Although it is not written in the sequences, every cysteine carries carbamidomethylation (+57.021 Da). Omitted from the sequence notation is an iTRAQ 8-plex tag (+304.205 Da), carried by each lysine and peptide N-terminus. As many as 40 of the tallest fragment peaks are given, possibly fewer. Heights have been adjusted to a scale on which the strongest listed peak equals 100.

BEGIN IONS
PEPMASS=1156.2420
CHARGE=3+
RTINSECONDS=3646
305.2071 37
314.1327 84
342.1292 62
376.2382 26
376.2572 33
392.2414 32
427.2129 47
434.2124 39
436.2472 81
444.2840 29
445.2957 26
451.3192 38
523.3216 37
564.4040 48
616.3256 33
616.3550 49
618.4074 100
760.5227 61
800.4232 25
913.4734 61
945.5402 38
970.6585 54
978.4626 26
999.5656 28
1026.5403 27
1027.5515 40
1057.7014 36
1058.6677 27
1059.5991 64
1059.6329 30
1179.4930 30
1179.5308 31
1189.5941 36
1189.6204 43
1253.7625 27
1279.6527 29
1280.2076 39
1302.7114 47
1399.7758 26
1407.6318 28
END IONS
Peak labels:
| m/z | ion |
|---|---|
| 392.2414 | b1 |
| 434.2124 | y4 |
| 618.4074 | b3 |
| 978.4626 | y9 |
| 1059.6329 | b7 |
| 1179.5308 | y11 |
| 1407.6318 | y13 |
Proposed sequence: SLLPMVNPDEIVFGGWDISNMNLADAMGR (0.90)
Modifications: only the fixed ones
Theoretical neutral mass: 3465.7038 Da
Share of listed intensity explained: 17%

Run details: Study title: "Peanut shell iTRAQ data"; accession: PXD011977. Material from Arachis hypogaea was analysed. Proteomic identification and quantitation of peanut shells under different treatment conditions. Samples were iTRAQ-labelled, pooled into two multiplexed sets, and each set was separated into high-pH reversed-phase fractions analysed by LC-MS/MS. Conditions of this sample: run type: fraction series; material: shell; extract: high-pH reversed-phase peptide fraction; itraq channels: mixed treatment conditions. The protease here was trypsin. The spectra were recorded on TripleTOF 5600.